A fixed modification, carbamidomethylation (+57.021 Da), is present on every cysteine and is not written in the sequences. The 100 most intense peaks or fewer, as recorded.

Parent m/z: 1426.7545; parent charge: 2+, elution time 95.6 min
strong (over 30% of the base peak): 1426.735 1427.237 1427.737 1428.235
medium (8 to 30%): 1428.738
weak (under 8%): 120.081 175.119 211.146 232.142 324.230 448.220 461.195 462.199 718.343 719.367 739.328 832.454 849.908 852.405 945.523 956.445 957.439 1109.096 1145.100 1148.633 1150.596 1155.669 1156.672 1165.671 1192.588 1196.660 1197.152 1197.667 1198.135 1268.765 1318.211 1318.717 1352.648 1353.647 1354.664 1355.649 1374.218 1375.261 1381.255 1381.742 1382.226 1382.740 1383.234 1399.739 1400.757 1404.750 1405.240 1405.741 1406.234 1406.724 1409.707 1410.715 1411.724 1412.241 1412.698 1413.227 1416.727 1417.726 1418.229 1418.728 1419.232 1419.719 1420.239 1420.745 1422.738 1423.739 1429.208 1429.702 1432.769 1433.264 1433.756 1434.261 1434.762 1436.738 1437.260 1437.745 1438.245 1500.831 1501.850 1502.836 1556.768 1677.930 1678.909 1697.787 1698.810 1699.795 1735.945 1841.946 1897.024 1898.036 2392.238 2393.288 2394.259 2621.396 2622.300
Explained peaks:
- y1 +R, 175.119
- y2 +G, 232.142
- y4 +SE, 448.220
- y7 +TAV, 719.367
- y8 +L, 832.454
- y9 +L, 945.523
- y11 +PL, 1155.669
- y12 +L, 1268.765
- y14 +TM, 1500.831
- y18, 1897.024
- y23++, 1196.660
- y25++ +SR, 1318.211
- b4, 461.195
- b9, 956.445
- b13, 1352.648
- b16 +TML, 1697.787
- b25, 2621.396
- b14-H2O++, 718.343
- b21-H2O++, 1109.096
- b22-NH3++, 1145.100
- precursor-H2O++, 1417.726
- precursor-NH3++, 1418.229
- precursor++, 1426.735
- int. LP, 211.146
- int. LPL, 324.230
- immonium F, 120.081
- b4 isotope, 462.199
- b9 isotope, 957.439
- y11 isotope, 1156.672
- y23++ isotope, 1197.152
- y25++ isotope, 1318.717
- b13 isotope, 1353.647
- precursor-NH3++ isotope, 1418.728
- precursor-NH3++ 2nd isotope, 1419.232
- precursor++ isotope, 1427.237
- precursor++ 2nd isotope, 1427.737
- precursor++ 3rd isotope, 1428.235
- y18 isotope, 1898.036
Plausible peptides:
1. CGSRPPPGFPGLETMLPLLLTAVSEGR - 0.99
Molecular formula: C126H206N34O37S2
Precursor error: +7.7 ppm
Share of listed intensity explained: 91%
Source protein: Multifunctional protein CAD (CAD, P27708)
Taxon: Homo sapiens
Residues the ladder does not order: C1-G2, S3-R4, P5-F9, P10-E13, T14-M15, P17-L18, T21-V23, S24-E25

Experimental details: Taxon: Homo sapiens. Experimental condition: extract: whole proteome; method: triplex SILAC (light/medium/heavy), basic reversed-phase fractionation, Q Exactive; silac mix: light DMSO, medium lenalidomide 1 uM, heavy lenalidomide 10 uM; fraction: 14. The proteins had been digested by trypsin. How were the ions fragmented? By HCD.